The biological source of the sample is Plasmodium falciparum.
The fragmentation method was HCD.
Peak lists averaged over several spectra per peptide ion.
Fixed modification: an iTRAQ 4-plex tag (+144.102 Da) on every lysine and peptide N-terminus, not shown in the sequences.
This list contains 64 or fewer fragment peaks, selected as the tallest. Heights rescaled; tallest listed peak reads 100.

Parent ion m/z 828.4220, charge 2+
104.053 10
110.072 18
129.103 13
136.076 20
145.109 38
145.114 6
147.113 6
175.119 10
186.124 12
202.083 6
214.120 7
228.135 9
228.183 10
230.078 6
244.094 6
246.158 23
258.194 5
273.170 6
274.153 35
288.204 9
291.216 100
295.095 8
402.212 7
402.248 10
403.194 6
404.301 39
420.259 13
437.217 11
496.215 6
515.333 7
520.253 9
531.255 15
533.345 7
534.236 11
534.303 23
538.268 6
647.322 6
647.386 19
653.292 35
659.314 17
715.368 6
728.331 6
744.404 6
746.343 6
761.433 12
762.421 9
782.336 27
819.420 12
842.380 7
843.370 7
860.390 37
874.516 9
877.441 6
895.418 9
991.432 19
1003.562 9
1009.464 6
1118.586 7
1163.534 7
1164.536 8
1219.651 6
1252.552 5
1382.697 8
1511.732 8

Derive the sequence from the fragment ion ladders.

Precursor m/z = 828.4220, charge = 2+, neutral mass = 1654.829 Da.

y ladder, read from the C-terminal end, beginning with water plus a proton (19.018):
y1 291.216: +272.198 = K(+144.10)
y2 404.301: +113.085 = L/I
y3 533.345: +129.044 = E
y4 647.386: +114.041 = N
y5 761.433: +114.047 = N
y6 874.516: +113.083 = L/I
y7 1003.562: +129.046 = E
y8 1118.586: +115.024 = D
y10 1382.697: +264.111 = possibly T + Y (order not shown)
Delta mass, final y ion to intact peptide (MH+): 273.14 = E with the terminal +144.10

From the N-terminus, the b series, with one proton (1.007) as its origin:
b1 274.153: +273.146 = E with the terminal +144.10
b2 437.217: +163.064 = Y
b3 538.268: +101.051 = T
b4 653.292: +115.024 = D
b5 782.336: +129.044 = E
b6 895.418: +113.082 = L/I
b7 1009.464: +114.046 = N
b9 1252.552: +243.088 = possibly D + Q, or E + N, or G + W (order not shown)
Between the last b ion and the whole peptide (MH+ - H2O): 385.27 = possibly K(+144.10) + L/I (order not shown)

EYTDELNNEIK is the matched peptide, and its calculated mass is 1654.829 Da. The mass differences alone cannot distinguish L from I.

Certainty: 99%
Ions assigned: y1 +K at 291.22, y2 +I at 404.30, y3 +E at 533.35, y4 +N at 647.39, y5 +N at 761.43, y6 +L at 874.52, y7 +E at 1003.56, y8 +D at 1118.59, y10 +YT at 1382.70, b1 +E at 274.15, b2 +Y at 437.22, b3 +T at 538.27, b4 +D at 653.29, b5 +E at 782.34, b6 +L at 895.42, b7 +N at 1009.46, b9 +NE at 1252.55, y3-H2O at 515.33, y5-NH3 at 744.40, b3-H2O at 520.25, a1 at 246.16, p-H2O++ at 819.42, int LN at 228.14, int NE at 244.09, imm(Y) at 136.08, cleaved tag at 145.11